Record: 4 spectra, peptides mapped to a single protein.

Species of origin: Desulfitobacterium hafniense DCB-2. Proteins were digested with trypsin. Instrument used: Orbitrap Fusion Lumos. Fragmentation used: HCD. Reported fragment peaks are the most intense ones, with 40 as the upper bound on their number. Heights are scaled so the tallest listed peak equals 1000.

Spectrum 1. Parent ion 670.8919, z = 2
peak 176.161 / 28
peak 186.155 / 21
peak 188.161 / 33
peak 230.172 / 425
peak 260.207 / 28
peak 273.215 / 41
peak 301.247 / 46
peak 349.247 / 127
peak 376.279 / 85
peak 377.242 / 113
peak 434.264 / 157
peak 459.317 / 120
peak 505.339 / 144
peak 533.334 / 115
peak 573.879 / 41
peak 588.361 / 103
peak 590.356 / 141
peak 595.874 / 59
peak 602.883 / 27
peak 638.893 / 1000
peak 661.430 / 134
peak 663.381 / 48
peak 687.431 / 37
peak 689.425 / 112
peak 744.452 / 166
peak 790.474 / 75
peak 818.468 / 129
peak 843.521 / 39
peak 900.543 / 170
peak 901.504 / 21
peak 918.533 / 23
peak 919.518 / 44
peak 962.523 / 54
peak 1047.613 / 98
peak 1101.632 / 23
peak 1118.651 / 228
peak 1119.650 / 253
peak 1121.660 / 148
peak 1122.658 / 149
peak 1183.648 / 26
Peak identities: 376.28 is y1+ +K[+229.1629]; 377.24 is b1+ +[+229.1629]-F; 434.26 is b2+ +G; 533.33 is b3+ +V; 590.36 is b4+ +G; 689.43 is b5+ +V; 818.47 is b6+ +E; 459.32 is y2-CH4SO+; 588.36 is y3-CH4SO+; 687.43 is y4-CH4SO+; 744.45 is y5-CH4SO+; 843.52 is y6-CH4SO+; 900.54 is y7-CH4SO+; 901.50 is b7-CH4SO+; 349.25 is a1+; 505.34 is a3+; 661.43 is a5+; 790.47 is a6+; 638.89 is prec-CH4SO++; 230.17 is tag ion
Top candidate: [+229.1629]-FGVGVEM[+15.9949]K[+229.1629], probability 99%

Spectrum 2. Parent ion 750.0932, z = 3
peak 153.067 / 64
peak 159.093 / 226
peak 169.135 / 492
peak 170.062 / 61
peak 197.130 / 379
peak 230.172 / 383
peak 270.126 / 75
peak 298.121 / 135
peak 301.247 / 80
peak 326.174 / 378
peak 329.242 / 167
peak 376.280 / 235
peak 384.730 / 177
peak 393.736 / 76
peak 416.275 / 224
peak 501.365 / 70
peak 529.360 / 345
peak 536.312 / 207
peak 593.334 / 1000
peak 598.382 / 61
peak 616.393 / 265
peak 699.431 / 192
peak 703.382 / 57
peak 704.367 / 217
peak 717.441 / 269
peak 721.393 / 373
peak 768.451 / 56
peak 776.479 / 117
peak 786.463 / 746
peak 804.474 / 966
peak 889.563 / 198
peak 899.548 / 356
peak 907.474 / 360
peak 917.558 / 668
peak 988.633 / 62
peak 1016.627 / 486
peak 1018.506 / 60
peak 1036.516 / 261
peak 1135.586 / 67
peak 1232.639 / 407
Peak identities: 376.28 is y1+ +K[+229.1629]; 536.31 is y2+ +C[+57.0215]; 593.33 is y3+ +G; 721.39 is y4+ +Q; 907.47 is y5+ +W; 1036.52 is y6+ +E; 1135.59 is y7+ +V; 1232.64 is y8+ +P; 329.24 is b1+ +[+229.1629]-V; 416.28 is b2+ +S; 529.36 is b3+ +I; 616.39 is b4+ +S; 717.44 is b5+ +T; 804.47 is b6+ +S; 917.56 is b7+ +L; 1016.63 is b8+ +V; 703.38 is y4-H2O+; 704.37 is y4-NH3+; 1018.51 is y6-H2O+; 598.38 is b4-H2O+; 699.43 is b5-H2O+; 786.46 is b6-H2O+; 899.55 is b7-H2O+; 301.25 is a1+; 501.37 is a3+; 776.48 is a6+; 889.56 is a7+; 988.63 is a8+; 169.14 is internal VP-CO; 197.13 is internal VP; 326.17 is internal PVE; 159.09 is W immonium; 230.17 is tag ion
Top candidate: [+229.1629]-VSISTSLVPVEWQGC[+57.0215]K[+229.1629], probability 99%

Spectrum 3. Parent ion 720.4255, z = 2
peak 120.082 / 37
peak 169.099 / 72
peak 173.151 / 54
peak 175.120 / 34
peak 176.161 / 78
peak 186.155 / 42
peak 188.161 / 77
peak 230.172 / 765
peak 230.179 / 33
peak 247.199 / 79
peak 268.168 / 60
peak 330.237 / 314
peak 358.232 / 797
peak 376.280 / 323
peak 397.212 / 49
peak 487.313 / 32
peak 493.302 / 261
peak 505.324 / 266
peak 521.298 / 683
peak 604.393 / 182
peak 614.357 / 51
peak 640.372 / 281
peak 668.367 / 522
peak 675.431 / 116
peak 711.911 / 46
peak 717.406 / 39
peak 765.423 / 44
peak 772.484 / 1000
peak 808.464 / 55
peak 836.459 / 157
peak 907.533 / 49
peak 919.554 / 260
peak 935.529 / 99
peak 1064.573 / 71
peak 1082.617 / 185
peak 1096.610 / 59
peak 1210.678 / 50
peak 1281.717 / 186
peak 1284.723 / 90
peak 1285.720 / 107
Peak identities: 376.28 is y1+ +K[+229.1629]; 505.32 is y2+ +E; 604.39 is y3+ +V; 675.43 is y4+ +A; 772.48 is y5+ +P; 919.55 is y6+ +F; 1082.62 is y7+ +Y; 358.23 is b1+ +[+229.1629]-Q; 521.30 is b2+ +Y; 668.37 is b3+ +F; 765.42 is b4+ +P; 836.46 is b5+ +A; 935.53 is b6+ +V; 1064.57 is b7+ +E; 487.31 is y2-H2O+; 330.24 is a1+; 493.30 is a2+; 640.37 is a3+; 808.46 is a5+; 907.53 is a6+; 711.91 is prec-NH3++; 169.10 is internal PA; 268.17 is internal PAV; 397.21 is internal PAVE; 120.08 is F immonium; 230.17 is tag ion
Top candidate: [+229.1629]-QYFPAVEK[+229.1629], probability 99%

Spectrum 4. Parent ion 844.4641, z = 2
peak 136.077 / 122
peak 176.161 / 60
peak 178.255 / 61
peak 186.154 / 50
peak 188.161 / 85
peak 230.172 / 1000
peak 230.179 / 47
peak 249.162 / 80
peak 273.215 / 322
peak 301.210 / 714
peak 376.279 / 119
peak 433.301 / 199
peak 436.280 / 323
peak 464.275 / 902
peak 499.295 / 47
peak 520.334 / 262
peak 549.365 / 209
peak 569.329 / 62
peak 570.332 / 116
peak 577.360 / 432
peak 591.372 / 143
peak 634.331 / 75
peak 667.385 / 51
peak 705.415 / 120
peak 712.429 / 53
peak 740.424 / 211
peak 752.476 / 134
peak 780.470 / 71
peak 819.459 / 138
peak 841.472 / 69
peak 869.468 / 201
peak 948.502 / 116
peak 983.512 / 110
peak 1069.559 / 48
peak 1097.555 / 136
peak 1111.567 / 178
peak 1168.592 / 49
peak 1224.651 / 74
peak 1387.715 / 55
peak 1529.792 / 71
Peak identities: 376.28 is y1+ +K[+229.1629]; 433.30 is y2+ +G; 520.33 is y3+ +S; 591.37 is y4+ +A; 705.42 is y5+ +N; 819.46 is y6+ +N; 948.50 is y7+ +E; 1111.57 is y8+ +Y; 1224.65 is y9+ +I; 1387.72 is y10+ +Y; 301.21 is b1+ +[+229.1629]-A; 464.28 is b2+ +Y; 577.36 is b3+ +I; 740.42 is b4+ +Y; 869.47 is b5+ +E; 983.51 is b6+ +N; 1097.56 is b7+ +N; 1168.59 is b8+ +A; 273.22 is a1+; 436.28 is a2+; 549.37 is a3+; 712.43 is a4+; 841.47 is a5+; 1069.56 is a7+; 136.08 is Y immonium; 230.17 is tag ion
Top candidate: [+229.1629]-AYIYENNASGK[+229.1629], probability 99%

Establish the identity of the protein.
Elongation factor G (Dhaf_2972, B8FYS2).

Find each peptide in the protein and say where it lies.
VSISTSLVPVEWQGCK (60-75), AYIYENNASGK (183-193), FGVGVEMK (447-454), QYFPAVEK (513-520).

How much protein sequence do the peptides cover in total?
In residues: 43 of 673, or 6%.